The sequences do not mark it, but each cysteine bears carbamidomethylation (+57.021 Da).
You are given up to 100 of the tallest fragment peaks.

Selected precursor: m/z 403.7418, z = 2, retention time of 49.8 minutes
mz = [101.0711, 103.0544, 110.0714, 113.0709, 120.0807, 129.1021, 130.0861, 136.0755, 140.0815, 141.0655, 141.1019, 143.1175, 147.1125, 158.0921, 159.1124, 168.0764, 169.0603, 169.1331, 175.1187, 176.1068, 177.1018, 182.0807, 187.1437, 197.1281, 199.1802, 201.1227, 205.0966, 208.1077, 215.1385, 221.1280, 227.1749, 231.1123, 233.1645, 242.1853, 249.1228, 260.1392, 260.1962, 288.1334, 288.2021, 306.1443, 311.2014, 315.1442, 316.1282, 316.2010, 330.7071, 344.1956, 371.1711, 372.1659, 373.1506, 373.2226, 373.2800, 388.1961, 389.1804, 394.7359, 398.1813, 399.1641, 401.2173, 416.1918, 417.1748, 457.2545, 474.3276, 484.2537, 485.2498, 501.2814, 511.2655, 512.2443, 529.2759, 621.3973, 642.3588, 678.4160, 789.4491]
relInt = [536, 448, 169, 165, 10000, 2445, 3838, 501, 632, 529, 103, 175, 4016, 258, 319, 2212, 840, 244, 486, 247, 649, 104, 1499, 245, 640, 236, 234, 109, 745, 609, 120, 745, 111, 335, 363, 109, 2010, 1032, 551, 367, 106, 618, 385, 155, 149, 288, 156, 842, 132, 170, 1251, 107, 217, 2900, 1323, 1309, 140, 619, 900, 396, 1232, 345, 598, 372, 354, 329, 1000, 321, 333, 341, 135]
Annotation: y1 = 147.11, y2 = 260.20, y3 = 373.28, y4 = 474.33, y5 = 621.40, y5^2 = 311.20, y6 = 678.42, y1-H2O = 129.10, y1-NH3 = 130.09, y2-H2O = 242.19, y6-H2O^2 = 330.71, b2-H2O = 168.08, b2-NH3 = 169.06, b3-H2O = 315.14, b3-NH3 = 316.13, b4-H2O = 416.19, b4-NH3 = 417.17, b5-H2O = 529.28, b6-H2O = 642.36, a1 = 101.07, a2 = 158.09, precursor-H2O^2 = 394.74, internal-GF-CO = 177.10, internal-TL-CO = 187.14, internal-TL-H2O = 197.13, internal-LI-CO = 199.18, internal-GF = 205.10, internal-TL = 215.14, internal-FT-CO = 221.13, internal-LI = 227.17, internal-FT-H2O = 231.11, internal-FT = 249.12, internal-GFT-H2O = 288.13, internal-GFT = 306.14, imm F = 120.08
Sequences that fit:
- QGFTLIK | 99%
Precursor error: -0.9 ppm
Matched intensity: 78%
Measured neutral mass: 805.469 Da
Order not shown by the fragments: none

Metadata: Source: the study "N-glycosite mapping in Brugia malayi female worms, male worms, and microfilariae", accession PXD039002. This one is from Brugia malayi. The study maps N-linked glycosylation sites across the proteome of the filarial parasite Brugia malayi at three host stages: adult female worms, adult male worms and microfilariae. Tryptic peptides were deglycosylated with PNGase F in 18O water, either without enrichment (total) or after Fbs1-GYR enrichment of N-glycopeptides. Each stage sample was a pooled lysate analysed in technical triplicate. Recorded for this sample: material: microfilariae; time: microfilariae; treatment: PNGase F deglycosylation in 18O water; extract: total tryptic peptides (no enrichment). Digestion: trypsin. Instrument and fragmentation method: Q Exactive, HCD.